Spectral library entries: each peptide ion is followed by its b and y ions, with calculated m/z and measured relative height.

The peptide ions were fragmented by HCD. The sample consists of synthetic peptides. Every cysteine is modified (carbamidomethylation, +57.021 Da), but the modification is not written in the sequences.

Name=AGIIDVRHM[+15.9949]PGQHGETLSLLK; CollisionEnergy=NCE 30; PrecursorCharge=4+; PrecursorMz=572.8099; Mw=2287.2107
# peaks
peak 129.066 / 10 = b2;
peak 147.113 / 22 = y1;
peak 187.144 / 2 = y3++;
peak 242.150 / 24 = b3;
peak 260.197 / 10 = y2;
peak 355.234 / 3 = b4;
peak 431.748 / 2 = b8++;
peak 495.918 / 3 = b14+++;
peak 499.287 / 6 = y9++;
peak 505.266 / 2 = b9++;
peak 573.970 / 5 = y15+++;
peak 606.993 / 47 = y16+++;
peak 639.320 / 5 = b18+++;
peak 640.354 / 19 = y12++;
peak 645.335 / 73 = y17+++;
peak 646.332 / 11 = b12++;
peak 674.445 / 3 = y6;
peak 677.014 / 4 = b19+++;
peak 683.030 / 100 = y18+++;
peak 713.872 / 5 = y13++;
peak 714.862 / 3 = b13++;
peak 720.725 / 14 = y19+++;
peak 739.732 / 32 = y20+++;
peak 743.373 / 3 = b14++;
peak 860.509 / 9 = y8;
peak 997.568 / 4 = y9
$$$$

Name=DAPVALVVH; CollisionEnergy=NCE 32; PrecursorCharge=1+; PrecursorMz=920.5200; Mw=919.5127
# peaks
peak 156.077 / 52 = y1;
peak 255.145 / 48 = y2;
peak 284.124 / 14 = b3;
peak 354.214 / 25 = y3;
peak 383.193 / 25 = b4;
peak 454.230 / 85 = b5;
peak 467.298 / 13 = y4;
peak 538.335 / 11 = y5;
peak 567.314 / 100 = b6;
peak 666.382 / 47 = b7;
peak 734.456 / 6 = y7
$$$$

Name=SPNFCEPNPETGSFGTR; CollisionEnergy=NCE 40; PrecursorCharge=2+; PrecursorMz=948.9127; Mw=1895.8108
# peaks
peak 175.119 / 41 = y1;
peak 185.092 / 48 = b2;
peak 276.167 / 6 = y2;
peak 299.135 / 31 = b3;
peak 333.188 / 11 = y3;
peak 446.203 / 21 = b4;
peak 480.257 / 13 = y4;
peak 624.310 / 21 = y6;
peak 725.358 / 40 = y7;
peak 951.453 / 59 = y9;
peak 1065.496 / 7 = y10;
peak 1162.549 / 100 = y11;
peak 1291.591 / 14 = y12;
peak 1451.622 / 14 = y13
$$$$

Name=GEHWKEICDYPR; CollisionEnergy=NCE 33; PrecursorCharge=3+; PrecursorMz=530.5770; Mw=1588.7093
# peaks
peak 175.119 / 26 = y1;
peak 187.071 / 16 = b2;
peak 272.172 / 49 = y2;
peak 319.656 / 5 = b5++;
peak 324.130 / 61 = b3;
peak 355.650 / 21 = y5++;
peak 384.177 / 27 = b6++;
peak 412.192 / 10 = y6++;
peak 435.235 / 100 = y3;
peak 440.719 / 22 = b7++;
peak 510.210 / 17 = b4;
peak 520.735 / 8 = b8++;
peak 540.761 / 29 = y8++;
peak 550.262 / 78 = y4;
peak 578.248 / 9 = b9++;
peak 633.800 / 40 = y9++;
peak 638.305 / 10 = b5;
peak 702.330 / 25 = y10++;
peak 710.293 / 99 = y5;
peak 767.347 / 15 = b6;
peak 823.377 / 22 = y6;
peak 880.431 / 4 = b7;
peak 952.419 / 23 = y7;
peak 1080.514 / 8 = y8;
peak 1266.594 / 2 = y9
$$$$

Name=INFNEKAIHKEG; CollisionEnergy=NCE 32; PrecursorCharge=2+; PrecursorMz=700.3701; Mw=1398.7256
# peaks
peak 228.134 / 89 = b2;
peak 333.177 / 100 = y3;
peak 470.236 / 64 = y4;
peak 586.807 / 54 = y10++;
peak 598.333 / 74 = b10++;
peak 643.828 / 37 = y11++;
peak 654.357 / 30 = y6;
peak 662.854 / 32 = b11++;
peak 782.452 / 48 = y7;
peak 817.420 / 26 = b7;
peak 930.504 / 25 = b8;
peak 1025.537 / 38 = y9;
peak 1067.563 / 42 = b9;
peak 1172.606 / 45 = y10
$$$$

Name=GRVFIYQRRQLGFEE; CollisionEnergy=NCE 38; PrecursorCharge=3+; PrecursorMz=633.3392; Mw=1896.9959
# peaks
peak 148.060 / 100 = y1;
peak 214.130 / 14 = b2;
peak 460.267 / 17 = b4;
peak 517.773 / 5 = y8++;
peak 573.351 / 18 = b5;
peak 588.841 / 10 = b9++;
peak 663.333 / 8 = y10++;
peak 719.875 / 20 = y11++;
peak 736.414 / 8 = b6;
peak 737.923 / 6 = b12++;
peak 793.410 / 46 = y12++;
peak 842.944 / 48 = y13++;
peak 864.473 / 14 = b7
$$$$

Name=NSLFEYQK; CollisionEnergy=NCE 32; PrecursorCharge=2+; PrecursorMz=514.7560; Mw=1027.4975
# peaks
peak 147.113 / 19 = y1;
peak 202.082 / 37 = b2;
peak 275.171 / 17 = y2;
peak 315.166 / 21 = b3;
peak 357.676 / 5 = y5++;
peak 414.219 / 1 = y6++;
peak 438.235 / 35 = y3;
peak 462.235 / 1 = b4;
peak 567.277 / 32 = y4;
peak 714.346 / 100 = y5;
peak 827.430 / 42 = y6;
peak 914.462 / 13 = y7
$$$$

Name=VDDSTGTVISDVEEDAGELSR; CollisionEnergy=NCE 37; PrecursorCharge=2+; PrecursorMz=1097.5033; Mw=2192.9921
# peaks
peak 175.119 / 30 = y1;
peak 215.103 / 18 = b2;
peak 262.151 / 12 = y2;
peak 330.130 / 16 = b3;
peak 375.235 / 25 = y3;
peak 417.162 / 7 = b4;
peak 504.278 / 5 = y4;
peak 518.209 / 5 = b5;
peak 561.299 / 18 = y5;
peak 575.231 / 2 = b6;
peak 632.336 / 100 = y6;
peak 676.278 / 7 = b7;
peak 747.363 / 22 = y7;
peak 876.406 / 23 = y8;
peak 1005.448 / 23 = y9;
peak 1104.517 / 40 = y10;
peak 1219.544 / 18 = y11;
peak 1306.576 / 64 = y12;
peak 1419.660 / 49 = y13;
peak 1518.728 / 16 = y14;
peak 1619.776 / 7 = y15;
peak 1676.797 / 10 = y16
$$$$

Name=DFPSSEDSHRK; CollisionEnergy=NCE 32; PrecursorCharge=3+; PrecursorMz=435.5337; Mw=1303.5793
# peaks
peak 147.113 / 7 = y1;
peak 220.640 / 1 = y3++;
peak 263.103 / 11 = b2;
peak 264.156 / 12 = y4++;
peak 303.214 / 6 = y2;
peak 321.670 / 5 = y5++;
peak 386.191 / 3 = y6++;
peak 429.707 / 23 = y7++;
peak 440.273 / 6 = y3;
peak 473.223 / 55 = y8++;
peak 521.749 / 100 = y9++;
peak 527.305 / 25 = y4;
peak 579.744 / 1 = b10++;
peak 642.332 / 18 = y5;
peak 771.374 / 10 = y6;
peak 858.406 / 33 = y7;
peak 945.438 / 41 = y8
$$$$

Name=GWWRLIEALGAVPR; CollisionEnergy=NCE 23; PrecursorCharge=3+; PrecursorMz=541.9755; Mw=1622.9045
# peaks
peak 175.119 / 1 = y1;
peak 186.124 / 1 = y3++;
peak 244.108 / 5 = b2;
peak 250.153 / 1 = y5++;
peak 272.172 / 5 = y2;
peak 306.695 / 8 = y6++;
peak 342.214 / 3 = y7++;
peak 350.190 / 1 = b5++;
peak 371.240 / 7 = y3;
peak 406.732 / 7 = b6++;
peak 406.735 / 7 = y8++;
peak 442.277 / 13 = y4;
peak 463.277 / 1 = y9++;
peak 471.253 / 7 = b7++;
peak 499.299 / 100 = y5;
peak 506.772 / 36 = b8++;
peak 563.314 / 14 = b9++;
peak 586.288 / 1 = b4;
peak 591.825 / 6 = b10++;
peak 597.870 / 1 = y11++;
peak 612.383 / 10 = y6;
peak 627.343 / 2 = b11++;
peak 683.420 / 6 = y7;
peak 690.909 / 12 = y12++;
peak 699.373 / 3 = b5;
peak 812.457 / 10 = b6;
peak 812.462 / 10 = y8;
peak 941.499 / 5 = b7;
peak 1012.536 / 24 = b8;
peak 1125.620 / 1 = b9;
peak 1253.679 / 1 = b11
$$$$

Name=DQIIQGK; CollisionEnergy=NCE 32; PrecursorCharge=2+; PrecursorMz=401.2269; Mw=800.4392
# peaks
peak 147.113 / 100 = y1;
peak 204.134 / 65 = y2;
peak 244.093 / 87 = b2;
peak 332.193 / 72 = y3;
peak 445.277 / 82 = y4;
peak 558.361 / 69 = y5
$$$$